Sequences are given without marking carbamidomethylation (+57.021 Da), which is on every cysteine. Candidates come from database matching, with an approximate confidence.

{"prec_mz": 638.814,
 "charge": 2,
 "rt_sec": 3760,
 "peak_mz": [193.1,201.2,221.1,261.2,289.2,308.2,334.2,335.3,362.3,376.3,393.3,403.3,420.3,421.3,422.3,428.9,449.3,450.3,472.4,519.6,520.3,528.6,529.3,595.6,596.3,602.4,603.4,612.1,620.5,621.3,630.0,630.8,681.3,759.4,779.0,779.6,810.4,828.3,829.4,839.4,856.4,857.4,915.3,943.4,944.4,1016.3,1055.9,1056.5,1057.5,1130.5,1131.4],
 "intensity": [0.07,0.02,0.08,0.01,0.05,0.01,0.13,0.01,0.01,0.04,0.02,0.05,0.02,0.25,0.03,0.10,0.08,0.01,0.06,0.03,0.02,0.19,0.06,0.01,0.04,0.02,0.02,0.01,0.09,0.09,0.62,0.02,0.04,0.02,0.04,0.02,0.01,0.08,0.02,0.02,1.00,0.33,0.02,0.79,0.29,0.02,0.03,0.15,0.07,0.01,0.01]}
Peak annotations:
449.3	y4+
596.3	y5+ +F
759.4	y6+ +Y
856.4	y7+ +P
428.9	y7++
943.4	y8+ +S
472.4	y8++
1056.5	y9+ +L
528.6	y9++
221.1	b2+ +GY
334.2	b3+ +L
421.3	b4+ +S
681.3	b6+ +PY
828.3	b7+ +F
915.3	b8+ +S
1130.5	b10+ +TN
839.4	y7-NH3+
403.3	b4-H2O+
810.4	b7-H2O+
193.1	a2+
393.3	a4+
630.0	precursor-H2O++
422.3	b4+ iso1
450.3	y4+ iso1
829.4	b7+ iso1
857.4	y7+ iso1
944.4	y8+ iso1
1057.5	y9+ iso1
1131.4	b10+ iso1
Sequence: GYLSPYFSTNK, very high, 99%
Modified residues: none; Chemical formula: C60H85N13O18; Calculated mass: 1275.6136 Da; Share of listed intensity explained: 88%; Cleavages seen: 8 of 10; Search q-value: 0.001; Protein match: Chaperonin GroEL (groEL, P0C923); Location: 197-207; Observed mass: 1275.613 Da; Residues the ladder does not order: G1-Y2, T9-N10

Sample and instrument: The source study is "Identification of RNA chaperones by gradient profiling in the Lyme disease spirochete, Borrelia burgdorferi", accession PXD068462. Sample from Borreliella burgdorferi. Sample conditions: run type: fraction series; strain: B31-5A4; material: cell lysate; medium: BSK-II medium; extract: glycerol gradient 10-40% fraction; fraction: fraction 7. Proteins were subjected to digestion with trypsin. Instrument: LTQ Orbitrap Velos, CID. Low-resolution MS/MS; allow 0.5 m/z on fragment masses.